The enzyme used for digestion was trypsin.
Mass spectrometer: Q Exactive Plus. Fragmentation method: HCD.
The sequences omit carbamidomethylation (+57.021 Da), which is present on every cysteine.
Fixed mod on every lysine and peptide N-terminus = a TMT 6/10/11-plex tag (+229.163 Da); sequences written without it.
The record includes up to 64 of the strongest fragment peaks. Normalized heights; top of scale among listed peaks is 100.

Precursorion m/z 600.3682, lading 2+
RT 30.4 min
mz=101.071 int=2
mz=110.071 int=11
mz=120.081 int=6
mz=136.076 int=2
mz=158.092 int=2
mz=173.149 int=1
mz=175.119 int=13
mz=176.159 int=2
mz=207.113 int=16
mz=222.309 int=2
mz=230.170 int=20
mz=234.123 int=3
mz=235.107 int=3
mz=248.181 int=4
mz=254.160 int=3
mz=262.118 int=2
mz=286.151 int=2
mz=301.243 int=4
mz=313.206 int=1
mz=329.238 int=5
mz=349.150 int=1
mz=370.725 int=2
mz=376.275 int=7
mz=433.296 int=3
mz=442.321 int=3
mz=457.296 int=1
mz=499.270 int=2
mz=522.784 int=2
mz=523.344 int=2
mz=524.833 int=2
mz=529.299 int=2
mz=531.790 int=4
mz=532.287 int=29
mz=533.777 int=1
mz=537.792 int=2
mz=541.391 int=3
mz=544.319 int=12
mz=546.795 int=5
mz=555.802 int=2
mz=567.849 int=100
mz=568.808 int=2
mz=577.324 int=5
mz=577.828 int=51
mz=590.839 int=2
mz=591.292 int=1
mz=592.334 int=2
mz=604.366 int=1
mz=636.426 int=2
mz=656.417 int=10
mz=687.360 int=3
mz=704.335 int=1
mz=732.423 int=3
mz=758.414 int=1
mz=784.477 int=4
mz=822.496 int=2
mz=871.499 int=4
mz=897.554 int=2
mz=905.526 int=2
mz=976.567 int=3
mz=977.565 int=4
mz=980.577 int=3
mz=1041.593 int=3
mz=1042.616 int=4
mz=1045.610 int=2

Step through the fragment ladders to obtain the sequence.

The precursor sits at m/z 600.3682 with charge 2+, so the neutral mass is 1198.722 Da.

y series from the C-terminal end, starting value H2O + H+ (19.018):
y1 175.119: +156.101 = R
y 544.319: +369.200 = residues not identified by this step
y 758.414: +214.095 = maybe D + V; order not shown
y 871.499: +113.085 = L/I
The last y ion falls 328.23 short of MH+, which corresponds to V with the terminal +229.16

From the N-terminus, the b series, with one proton (1.007) as its origin:
b1 329.238: +328.231 = V with the terminal +229.16
b2 442.321: +113.083 = L/I
b3 541.391: +99.070 = V
b4 656.417: +115.026 = perhaps D
b5 784.477: +128.060 = Q
b6 897.554: +113.077 = L/I
(MH+ - H2O) less the final b ion: 284.16 = maybe Q + R; order not shown

Between the cleavages of b 897.554 and y 175.119, by the precursor mass: 128.06 = Q

Combined: VLV[gap 115.026]QLQR. These steps give only the mass of each gap. L = Leu or Ile.

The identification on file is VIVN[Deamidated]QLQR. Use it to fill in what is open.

- N[Deamidated]: calculated 115.027, observed 115.026
Whole peptide: calculated 1198.724 Da, measured 1198.722.

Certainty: 0.99
Assignments:
y1: 175.12
y4: 544.32
y6: 758.41
y7: 871.50
b1: 329.24
b2: 442.32
b3: 541.39
b4: 656.42
b5: 784.48
b6: 897.55
y1-NH3: 158.09
y2-NH3: 286.15
a1: 301.24
imm. Q: 101.07
whole tag: 230.17